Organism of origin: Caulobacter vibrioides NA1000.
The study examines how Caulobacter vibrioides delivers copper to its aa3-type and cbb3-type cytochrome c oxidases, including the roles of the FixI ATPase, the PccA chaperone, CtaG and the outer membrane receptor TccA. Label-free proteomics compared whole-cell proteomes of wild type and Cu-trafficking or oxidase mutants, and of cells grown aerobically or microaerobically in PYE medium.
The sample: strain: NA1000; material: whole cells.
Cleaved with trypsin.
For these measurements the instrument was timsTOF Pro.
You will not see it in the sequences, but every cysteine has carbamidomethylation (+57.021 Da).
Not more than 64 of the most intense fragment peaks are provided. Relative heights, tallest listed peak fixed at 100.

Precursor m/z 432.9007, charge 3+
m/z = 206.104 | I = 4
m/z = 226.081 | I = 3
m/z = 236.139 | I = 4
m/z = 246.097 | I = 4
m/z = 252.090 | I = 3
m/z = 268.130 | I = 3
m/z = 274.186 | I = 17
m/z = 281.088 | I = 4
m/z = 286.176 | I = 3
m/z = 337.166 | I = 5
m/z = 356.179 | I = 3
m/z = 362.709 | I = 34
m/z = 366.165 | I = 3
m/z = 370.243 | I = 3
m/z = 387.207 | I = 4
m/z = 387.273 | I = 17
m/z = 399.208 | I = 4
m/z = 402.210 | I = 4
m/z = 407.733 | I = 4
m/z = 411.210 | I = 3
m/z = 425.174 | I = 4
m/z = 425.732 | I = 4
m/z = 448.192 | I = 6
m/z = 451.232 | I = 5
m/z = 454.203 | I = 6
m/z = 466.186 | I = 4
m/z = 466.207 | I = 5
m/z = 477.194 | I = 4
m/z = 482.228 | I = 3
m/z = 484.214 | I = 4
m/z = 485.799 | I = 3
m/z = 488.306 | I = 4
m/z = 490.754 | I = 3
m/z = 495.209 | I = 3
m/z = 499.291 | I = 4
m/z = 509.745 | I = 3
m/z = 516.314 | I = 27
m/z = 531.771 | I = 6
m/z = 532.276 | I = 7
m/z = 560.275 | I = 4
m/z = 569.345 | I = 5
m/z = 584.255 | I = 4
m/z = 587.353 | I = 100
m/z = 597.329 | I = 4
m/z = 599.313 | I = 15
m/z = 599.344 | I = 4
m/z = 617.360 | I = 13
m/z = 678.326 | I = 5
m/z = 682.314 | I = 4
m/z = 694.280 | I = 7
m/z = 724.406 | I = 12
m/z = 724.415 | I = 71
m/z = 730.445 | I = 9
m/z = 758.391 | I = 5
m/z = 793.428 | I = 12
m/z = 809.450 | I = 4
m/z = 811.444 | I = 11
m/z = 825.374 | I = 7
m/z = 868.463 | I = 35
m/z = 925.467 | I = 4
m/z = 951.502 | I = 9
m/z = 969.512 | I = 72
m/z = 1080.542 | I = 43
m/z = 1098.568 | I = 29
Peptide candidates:
* VVETGSHAELVR (secure, 99%)
Mods: none | Chemical formula: C55H93N17O19 | Explained intensity: 63% | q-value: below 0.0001 | Source protein: Phospholipid-lipopolysaccharide ABC transporter (CCNA_00307, A0A0H3C504) | Location: 569-580 | Order not shown by the fragments: V11-R12
Interpreted peaks: 274.186 y2, 387.273 y3, 516.314 y4, 587.353 y5, 724.406 y6, 362.709 y6^2, 811.444 y7, 868.463 y8, 969.512 y9, 1098.568 y10, 599.313 y11^2, 370.243 y3-17, 499.291 y4-17, 569.345 y5-18, 793.428 y7-18, 425.732 y8-18^2, 951.502 y9-18, 1080.542 y10-18, 451.232 HAEL internal